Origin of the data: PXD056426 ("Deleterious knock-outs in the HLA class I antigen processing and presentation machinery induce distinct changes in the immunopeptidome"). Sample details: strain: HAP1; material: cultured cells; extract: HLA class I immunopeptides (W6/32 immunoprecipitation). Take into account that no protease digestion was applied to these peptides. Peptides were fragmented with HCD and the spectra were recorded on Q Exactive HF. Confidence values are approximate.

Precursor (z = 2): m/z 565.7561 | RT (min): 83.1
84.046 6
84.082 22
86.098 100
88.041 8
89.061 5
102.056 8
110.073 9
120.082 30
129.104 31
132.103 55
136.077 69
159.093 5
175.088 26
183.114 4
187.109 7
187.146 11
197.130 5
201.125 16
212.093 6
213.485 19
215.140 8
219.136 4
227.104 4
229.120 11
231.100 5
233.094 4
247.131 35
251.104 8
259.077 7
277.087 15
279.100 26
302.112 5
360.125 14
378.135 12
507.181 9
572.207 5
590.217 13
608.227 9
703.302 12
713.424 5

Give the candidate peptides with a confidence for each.
#1 TEM[Oxidation]ETIYDL (prob. 0.99)

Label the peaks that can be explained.
84.046: E-H2O immonium
86.098: L/I immonium
88.041: D immonium
102.056: E immonium
132.103: y1+
136.077: Y immonium
187.146: internal-TI-CO
197.130: internal-TI-H2O
215.140: internal-TI
229.120: y2-H2O+
231.100: b2+
247.131: y2+
251.104: internal-YD-CO
259.077: internal-EM[Oxidation]-H2O
277.087: internal-EM[Oxidation]
279.100: internal-YD
360.125: b3-H2O+
378.135: b3+
507.181: b4+
590.217: b5-H2O+
608.227: b5+
703.302: b6-H2O+

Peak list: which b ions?
b2, b3, b4 and b5.